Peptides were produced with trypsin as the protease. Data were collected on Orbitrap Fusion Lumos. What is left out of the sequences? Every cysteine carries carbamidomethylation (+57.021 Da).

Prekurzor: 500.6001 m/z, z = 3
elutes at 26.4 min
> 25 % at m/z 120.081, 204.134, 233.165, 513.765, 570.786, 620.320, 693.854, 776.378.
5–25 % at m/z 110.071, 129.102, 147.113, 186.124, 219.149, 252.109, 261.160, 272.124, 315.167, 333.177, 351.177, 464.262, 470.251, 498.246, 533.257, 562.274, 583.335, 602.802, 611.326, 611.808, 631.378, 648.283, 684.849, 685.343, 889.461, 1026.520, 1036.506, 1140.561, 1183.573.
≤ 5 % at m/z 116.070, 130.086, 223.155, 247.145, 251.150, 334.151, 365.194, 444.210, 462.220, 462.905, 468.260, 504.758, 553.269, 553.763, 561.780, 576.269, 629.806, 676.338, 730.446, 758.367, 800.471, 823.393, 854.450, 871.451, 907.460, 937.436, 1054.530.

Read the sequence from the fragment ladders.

Precursor m/z 500.6001 at 3+ works out to 1498.778 Da neutral mass.

With water plus a proton (19.018) as the starting point, the y ladder from the C-terminus reads:
y1 147.113: +128.095 = K
y2 204.134: +57.021 = G
y3 333.177: +129.043 = E
y4 462.220: +129.043 = E
y5 533.257: +71.037 = A
y6 648.283: +115.026 = D
y7 776.378: +128.095 = K
y8 889.461: +113.083 = L/I
y9 1026.520: +137.059 = H
y10 1140.561: +114.041 = N
Step from the last y ion to MH+: 359.22 = an unassigned stretch

b ladder as read from the N-terminus, with a proton (1.007) as the base:
b2 261.160: +260.153 = perhaps F + L/I (order unknown)
b 611.326: +350.166 = an unassigned stretch

Across the two ladders, b 261.160 to the complement of y 1140.561: 99.07 = V

What the steps support is {260.153}VNHLKDAEEGK; they leave the rest open. L is written for L/I.

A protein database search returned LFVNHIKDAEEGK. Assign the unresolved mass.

The gap of 260.153 is LF, calculated 260.152.
Calculated mass 1498.778 Da; observed 1498.778 Da.

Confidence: secure
Annotation: 110.071 immonium H, 120.081 immonium F, 129.102 y1-18, 130.086 y1-17, 147.113 y1, 186.124 y2-18, 204.134 y2, 219.149 int(FV-28), 223.155 int(HI-28), 233.165 a2, 247.145 int(FV), 251.150 int(HI), 252.109 int(NH), 261.160 b2, 315.167 y3-18, 333.177 y3, 351.177 int(VNH), 365.194 int(NHI), 444.210 y4-18, 462.220 y4, 462.905 y12(3+), 464.262 int(VNHI), 498.246 int(FVNH), 504.758 y9-18(2+), 513.765 y9(2+), 533.257 y5, 561.780 y10-18(2+), 562.274 y10-17(2+), 570.786 y10(2+), 583.335 a5, 611.326 b5, 611.808 y11-17(2+), 620.320 y11(2+), 648.283 y6, 684.849 y12-18(2+), 685.343 y12-17(2+), 693.854 y12(2+), 758.367 y7-18, 776.378 y7, 871.451 y8-18, 889.461 y8, 1026.520 y9, 1140.561 y10